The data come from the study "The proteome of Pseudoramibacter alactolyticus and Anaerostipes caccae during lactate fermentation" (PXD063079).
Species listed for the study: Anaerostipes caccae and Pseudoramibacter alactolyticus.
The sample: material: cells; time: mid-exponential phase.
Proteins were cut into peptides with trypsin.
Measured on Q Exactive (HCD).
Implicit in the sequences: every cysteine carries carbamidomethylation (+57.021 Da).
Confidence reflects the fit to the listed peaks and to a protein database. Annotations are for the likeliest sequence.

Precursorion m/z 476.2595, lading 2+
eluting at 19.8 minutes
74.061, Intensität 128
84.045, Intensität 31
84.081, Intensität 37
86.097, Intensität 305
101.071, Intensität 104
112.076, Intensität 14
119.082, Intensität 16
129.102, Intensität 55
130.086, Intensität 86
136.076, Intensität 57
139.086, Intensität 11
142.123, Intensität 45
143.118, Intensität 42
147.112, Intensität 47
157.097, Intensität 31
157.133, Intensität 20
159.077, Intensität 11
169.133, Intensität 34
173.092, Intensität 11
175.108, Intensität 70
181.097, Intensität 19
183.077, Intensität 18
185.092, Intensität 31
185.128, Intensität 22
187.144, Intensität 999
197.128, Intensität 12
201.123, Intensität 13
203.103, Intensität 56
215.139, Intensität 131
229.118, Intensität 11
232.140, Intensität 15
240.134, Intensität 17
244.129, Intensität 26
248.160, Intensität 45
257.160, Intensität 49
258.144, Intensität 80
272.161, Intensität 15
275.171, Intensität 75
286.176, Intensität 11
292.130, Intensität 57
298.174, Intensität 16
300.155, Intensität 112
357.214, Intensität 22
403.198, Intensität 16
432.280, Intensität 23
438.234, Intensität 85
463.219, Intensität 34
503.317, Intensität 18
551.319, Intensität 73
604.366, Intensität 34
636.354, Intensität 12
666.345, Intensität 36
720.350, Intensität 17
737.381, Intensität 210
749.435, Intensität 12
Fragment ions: 74.061 a1, 84.045 imm. Q-17, 84.081 imm. K-17, 86.097 imm. L/I, 101.071 imm. Q, 129.102 y1-18, 130.086 y1-17, 136.076 imm. Y, 147.112 y1, 157.133 internal IA-28, 185.128 internal IA, 187.144 a2, 197.128 b2-18, 201.123 internal DI-28, 215.139 b2, 229.118 internal DI, 257.160 y2-18, 258.144 y2-17, 275.171 y2, 286.176 b3, 292.130 internal YQ, 300.155 internal IAD, 438.234 y3, 463.219 internal ADIY, 551.319 y4, 666.345 y5, 720.350 y6-17, 737.381 y6
Proposed peptides:
* TIADIYQK (confidence 99%)
Mods: none | Mass error: -3.0 ppm | Intensity explained: 81% | Bond coverage: 6 of 7 | Observed mass: 950.504 Da | Order not shown by the fragments: T1-I2